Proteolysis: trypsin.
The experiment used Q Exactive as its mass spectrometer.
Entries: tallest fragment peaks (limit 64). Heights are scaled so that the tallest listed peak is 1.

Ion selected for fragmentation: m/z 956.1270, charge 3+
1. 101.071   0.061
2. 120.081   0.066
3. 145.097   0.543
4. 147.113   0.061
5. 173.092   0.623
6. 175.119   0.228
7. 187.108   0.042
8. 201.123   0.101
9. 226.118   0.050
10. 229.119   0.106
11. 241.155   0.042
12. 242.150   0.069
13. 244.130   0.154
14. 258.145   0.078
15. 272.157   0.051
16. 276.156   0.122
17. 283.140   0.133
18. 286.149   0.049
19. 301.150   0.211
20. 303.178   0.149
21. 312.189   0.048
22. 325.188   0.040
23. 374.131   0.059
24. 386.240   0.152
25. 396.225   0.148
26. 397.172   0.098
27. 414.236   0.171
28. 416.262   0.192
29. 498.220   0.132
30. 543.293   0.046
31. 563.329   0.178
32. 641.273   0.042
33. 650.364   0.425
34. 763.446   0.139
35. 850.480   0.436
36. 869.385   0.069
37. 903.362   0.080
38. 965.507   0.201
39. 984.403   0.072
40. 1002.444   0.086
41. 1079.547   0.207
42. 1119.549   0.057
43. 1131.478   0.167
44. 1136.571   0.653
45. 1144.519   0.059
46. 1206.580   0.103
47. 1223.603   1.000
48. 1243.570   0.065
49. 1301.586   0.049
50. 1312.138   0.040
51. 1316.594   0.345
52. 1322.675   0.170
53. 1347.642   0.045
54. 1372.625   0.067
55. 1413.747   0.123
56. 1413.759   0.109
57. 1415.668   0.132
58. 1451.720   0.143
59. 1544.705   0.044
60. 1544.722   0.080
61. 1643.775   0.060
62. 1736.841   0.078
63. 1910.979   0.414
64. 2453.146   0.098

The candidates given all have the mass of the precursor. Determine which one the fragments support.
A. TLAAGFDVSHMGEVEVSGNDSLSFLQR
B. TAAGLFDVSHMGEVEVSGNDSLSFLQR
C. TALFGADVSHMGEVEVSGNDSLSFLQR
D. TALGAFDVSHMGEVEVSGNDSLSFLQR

Candidate B.

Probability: 99%
Fragment annotation: [(1223.603, "y11"), (1136.571, "y10"), (173.092, "b2"), (145.097, "a2"), (850.480, "y7"), (650.364, "y5"), (1316.594, "b13"), (175.119, "y1"), (301.150, "b4"), (1079.547, "y9"), (965.507, "y8"), (416.262, "y3"), (563.329, "y4"), (414.236, "b5"), (1322.675, "y12"), (244.130, "b3"), (386.240, "a5"), (303.178, "y2"), (396.225, "b5-H2O"), (1451.720, "y13"), (763.446, "y6"), (283.140, "b4-H2O"), (1415.668, "b14"), (229.119, "internal-EV"), (1206.580, "y11-NH3"), (201.123, "internal-SL"), (2453.146, "y22"), (1736.841, "y16"), (242.150, "internal-LQ"), (120.081, "immonium F"), (101.071, "immonium Q"), (1643.775, "b16"), (374.131, "internal-SGND"), (1119.549, "y10-NH3"), (226.118, "b3-H2O"), (286.149, "y2-NH3"), (543.293, "b6-H2O"), (1347.642, "y25++"), (1544.705, "b15"), (187.108, "internal-VS"), (1312.138, "y24++")]